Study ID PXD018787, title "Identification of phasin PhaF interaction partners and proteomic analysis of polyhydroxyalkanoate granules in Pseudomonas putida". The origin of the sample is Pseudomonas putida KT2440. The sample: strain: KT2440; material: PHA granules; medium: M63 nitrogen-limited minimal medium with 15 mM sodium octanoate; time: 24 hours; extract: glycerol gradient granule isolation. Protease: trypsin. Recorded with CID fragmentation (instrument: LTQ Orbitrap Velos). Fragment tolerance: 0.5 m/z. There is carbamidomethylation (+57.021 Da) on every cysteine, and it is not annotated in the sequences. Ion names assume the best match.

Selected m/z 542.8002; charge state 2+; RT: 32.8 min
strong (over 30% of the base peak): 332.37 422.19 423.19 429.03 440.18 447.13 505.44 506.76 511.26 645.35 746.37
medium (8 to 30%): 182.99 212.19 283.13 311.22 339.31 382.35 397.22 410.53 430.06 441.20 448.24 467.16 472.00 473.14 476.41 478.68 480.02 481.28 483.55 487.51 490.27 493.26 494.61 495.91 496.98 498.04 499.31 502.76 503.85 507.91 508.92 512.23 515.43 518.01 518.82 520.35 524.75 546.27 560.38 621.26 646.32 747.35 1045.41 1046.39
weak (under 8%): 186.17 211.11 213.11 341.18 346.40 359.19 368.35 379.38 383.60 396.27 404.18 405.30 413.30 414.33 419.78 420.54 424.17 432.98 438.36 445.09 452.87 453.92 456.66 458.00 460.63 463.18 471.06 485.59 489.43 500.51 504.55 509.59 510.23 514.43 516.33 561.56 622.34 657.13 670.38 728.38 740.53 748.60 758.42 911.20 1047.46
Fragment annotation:
mz,ion
332.37,y3 +GKK
447.13,y4 +D
546.27,y5 +V
645.35,y6 +V
746.37,y7 +T
487.51,y9++ +VQ
211.11,b2 +(-17.03)-QV
440.18,b4 +QT
728.38,y7-H2O
422.19,b4-H2O
621.26,b6-NH3
182.99,a2
311.22,a3
423.19,b4-H2O isotope
441.20,b4 isotope
448.24,y4 isotope
622.34,b6-NH3 isotope
646.32,y6 isotope
747.35,y7 isotope
Sequences that fit:
1. (-17.03)-QVQTVVDGKK	99%
Protein: Ubiquinol--cytochrome c reductase, cytochrome c1 (petC, Q88N93)
Position in protein: 166-175
Taxon: Pseudomonas putida